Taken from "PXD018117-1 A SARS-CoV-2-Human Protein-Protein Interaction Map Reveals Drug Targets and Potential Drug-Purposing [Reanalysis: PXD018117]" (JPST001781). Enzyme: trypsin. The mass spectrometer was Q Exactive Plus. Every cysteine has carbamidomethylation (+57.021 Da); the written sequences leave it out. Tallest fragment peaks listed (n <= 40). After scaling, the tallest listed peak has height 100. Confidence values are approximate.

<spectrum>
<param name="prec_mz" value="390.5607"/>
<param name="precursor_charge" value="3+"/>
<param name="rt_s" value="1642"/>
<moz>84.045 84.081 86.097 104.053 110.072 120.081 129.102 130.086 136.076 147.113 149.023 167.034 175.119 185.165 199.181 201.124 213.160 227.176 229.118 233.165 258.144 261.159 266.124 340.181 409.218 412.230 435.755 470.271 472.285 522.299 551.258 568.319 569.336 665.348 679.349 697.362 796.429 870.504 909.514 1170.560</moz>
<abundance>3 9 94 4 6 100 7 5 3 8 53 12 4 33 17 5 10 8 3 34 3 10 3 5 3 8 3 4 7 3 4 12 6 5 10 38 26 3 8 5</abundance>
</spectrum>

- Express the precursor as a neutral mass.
  Neutral mass: 1168.660 Da; formula: (m/z − 1.00728) × 3.

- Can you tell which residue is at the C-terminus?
  Lysine [K].

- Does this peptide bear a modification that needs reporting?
  No modification to report.

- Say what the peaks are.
  m/z 147.11: y1
m/z 412.23: y3
m/z 568.32: y5
m/z 697.36: y6
m/z 796.43: y7
m/z 909.51: y8
m/z 261.16: b2
m/z 129.10: y1-H2O
m/z 130.09: y1-NH3
m/z 258.14: y2-NH3
m/z 679.35: y6-H2O
m/z 340.18: y6-H2O²⁺
m/z 233.17: a2
m/z 185.17: int LV-CO
m/z 199.18: int LL-CO
m/z 201.12: int VE-CO
m/z 213.16: int LV
m/z 227.18: int LL
m/z 229.12: int VE
m/z 266.12: int HQ
m/z 84.05: immonium E-H2O
m/z 84.08: immonium K-NH3
m/z 86.10: immonium L/I
m/z 110.07: immonium H
m/z 120.08: immonium F

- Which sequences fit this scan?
  1. FLLVEGVHQK - secure

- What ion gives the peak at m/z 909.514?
  At m/z 909.514 the ion is y8, which denotes the last 8 residues (LVEGVHQK), charge 1+.

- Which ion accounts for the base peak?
  The signal at m/z 120.081 is annotated immonium F: the immonium ion of phenylalanine.